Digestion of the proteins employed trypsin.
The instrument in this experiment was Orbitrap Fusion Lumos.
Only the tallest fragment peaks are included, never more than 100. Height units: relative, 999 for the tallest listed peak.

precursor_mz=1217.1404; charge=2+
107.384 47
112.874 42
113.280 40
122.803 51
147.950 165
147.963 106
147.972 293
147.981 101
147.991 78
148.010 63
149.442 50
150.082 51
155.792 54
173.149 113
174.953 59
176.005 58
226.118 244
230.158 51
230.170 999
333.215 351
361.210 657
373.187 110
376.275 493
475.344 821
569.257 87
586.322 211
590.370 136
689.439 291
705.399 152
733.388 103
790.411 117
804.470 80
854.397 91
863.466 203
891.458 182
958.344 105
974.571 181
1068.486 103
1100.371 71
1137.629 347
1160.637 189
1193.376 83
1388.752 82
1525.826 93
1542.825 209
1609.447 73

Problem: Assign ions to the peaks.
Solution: y1 at 376.275; y2 at 475.344; y3 at 590.370; y4 at 689.439; y5 at 804.470; y7 at 974.571; y9 at 1160.637; y11 at 1388.752; y13 at 1542.825; b1 at 361.210; b3 at 586.322; b4 at 733.388; b5 at 790.411; b6 at 891.458; a1 at 333.215; a4 at 705.399; a6 at 863.466; PQ internal at 226.118; PQF internal at 373.187; PGVEGE internal at 569.257; intact tag at 230.170

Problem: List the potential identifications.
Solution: (+229.16)-MPQFGTPGVEGEGLDVDVK(+229.16)
Confidence in the match: 0.99

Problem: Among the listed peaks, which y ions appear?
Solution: y1, y2, y3, y4, y5, y7, y9, y11 and y13.

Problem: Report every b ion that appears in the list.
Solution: b1, b3, b4, b5 and b6.